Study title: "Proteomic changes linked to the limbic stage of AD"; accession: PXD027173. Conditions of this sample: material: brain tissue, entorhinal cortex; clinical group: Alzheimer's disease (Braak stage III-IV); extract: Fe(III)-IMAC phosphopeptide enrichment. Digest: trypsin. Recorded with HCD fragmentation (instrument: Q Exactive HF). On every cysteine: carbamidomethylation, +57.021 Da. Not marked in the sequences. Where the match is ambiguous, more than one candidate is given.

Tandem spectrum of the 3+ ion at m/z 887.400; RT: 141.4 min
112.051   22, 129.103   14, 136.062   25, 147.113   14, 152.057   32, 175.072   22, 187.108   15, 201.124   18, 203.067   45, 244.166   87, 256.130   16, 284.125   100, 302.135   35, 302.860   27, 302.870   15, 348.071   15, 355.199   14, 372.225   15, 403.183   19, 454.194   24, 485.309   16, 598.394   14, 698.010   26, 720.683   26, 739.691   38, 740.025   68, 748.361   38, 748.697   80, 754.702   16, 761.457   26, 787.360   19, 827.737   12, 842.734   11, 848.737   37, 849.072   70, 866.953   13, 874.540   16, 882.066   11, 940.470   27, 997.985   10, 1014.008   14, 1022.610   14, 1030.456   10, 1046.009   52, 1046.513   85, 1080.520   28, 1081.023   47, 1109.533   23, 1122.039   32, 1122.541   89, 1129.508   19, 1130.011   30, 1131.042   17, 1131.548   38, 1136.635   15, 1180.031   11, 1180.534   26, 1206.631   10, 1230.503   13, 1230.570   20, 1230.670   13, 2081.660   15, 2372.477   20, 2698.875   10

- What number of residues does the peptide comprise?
  Residues: 22.

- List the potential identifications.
  DSVTS(ph)PDM(ox)DEITHDFLYILQPK
Certainty: probable
Also possible: n/a

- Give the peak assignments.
  - 147.113: y1
- 244.166: y2
- 372.225: y3
- 485.309: y4
- 598.394: y5
- 761.457: y6
- 874.540: y7
- 1136.635: y9
- 1046.009: y17 2+
- 1129.508: y18 2+
- 1180.031: y19 2+
- 203.067: b2
- 302.135: b3
- 403.183: b4
- 129.103: y1-H2O
- 355.199: y3-NH3
- 1014.008: y17-CH4SO 2+
- 1080.520: y18-H3PO4 2+
- 1131.042: y19-H3PO4 2+
- 284.125: b3-H2O
- 175.072: a2
- 1046.513: y17 2+ isotope
- 1081.023: y18-H3PO4 2+ isotope
- 1130.011: y18 2+ isotope
- 1131.548: y19-H3PO4 2+ isotope
- 1180.534: y19 2+ isotope